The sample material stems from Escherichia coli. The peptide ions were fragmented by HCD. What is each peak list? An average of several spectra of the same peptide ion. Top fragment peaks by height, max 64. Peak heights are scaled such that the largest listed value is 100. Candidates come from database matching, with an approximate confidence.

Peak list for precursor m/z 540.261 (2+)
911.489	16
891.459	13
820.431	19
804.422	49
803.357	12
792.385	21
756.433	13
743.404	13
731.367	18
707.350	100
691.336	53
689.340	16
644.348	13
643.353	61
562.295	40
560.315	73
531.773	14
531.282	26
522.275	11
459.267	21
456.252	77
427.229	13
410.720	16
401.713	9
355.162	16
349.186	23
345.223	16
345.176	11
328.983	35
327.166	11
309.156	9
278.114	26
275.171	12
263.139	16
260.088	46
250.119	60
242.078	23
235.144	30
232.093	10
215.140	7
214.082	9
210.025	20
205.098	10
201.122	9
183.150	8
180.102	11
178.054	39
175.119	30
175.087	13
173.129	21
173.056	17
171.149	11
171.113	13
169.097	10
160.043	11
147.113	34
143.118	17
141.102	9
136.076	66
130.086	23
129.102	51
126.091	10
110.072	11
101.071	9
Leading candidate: DGSIM(ox)TNGLR - high
Modifications: oxidation on M5 | Elemental formula: C42H74N14O17S | Calculated monoisotopic mass: 1078.5077 Da | Explained intensity: 33% | Bond coverage: 7 of 9
Explained peaks:
911.489	16 (?)
891.459	13 (?)
820.431	19 (y7)
804.422	49 (?)
803.357	12 (?)
792.385	21 (?)
756.433	13 (y7-CH4SO)
743.404	13 (?)
731.367	18 (?)
707.350	100 (y6)
691.336	53 (?)
689.340	16 (y6-H2O)
644.348	13 (y6-CH4SO+i)
643.353	61 (y6-CH4SO)
562.295	40 (?)
560.315	73 (y5)
531.773	14 (?)
531.282	26 (?)
522.275	11 (?)
459.267	21 (y4)
456.252	77 (?)
427.229	13 (?)
410.720	16 (y7²⁺)
401.713	9 (y7-H2O²⁺)
355.162	16 (b4-H2O)
349.186	23 (?)
345.223	16 (y3)
345.176	11 (y6-H2O²⁺)
328.983	35 (?)
327.166	11 (?)
309.156	9 (?)
278.114	26 (?)
275.171	12 (?)
263.139	16 (?)
260.088	46 (b3)
250.119	60 (?)
242.078	23 (b3-H2O)
235.144	30 (?)
232.093	10 (a3)
215.140	7 (?)
214.082	9 (?)
210.025	20 (?)
205.098	10 (?)
201.122	9 (?)
183.150	8 (?)
180.102	11 (?)
178.054	39 (?)
175.119	30 (y1)
175.087	13 (?)
173.129	21 (?)
173.056	17 (b2)
171.149	11 (?)
171.113	13 (?)
169.097	10 (?)
160.043	11 (?)
147.113	34 (?)
143.118	17 (?)
141.102	9 (?)
136.076	66 (?)
130.086	23 (?)
129.102	51 (?)
126.091	10 (?)
110.072	11 (?)
101.071	9 (?)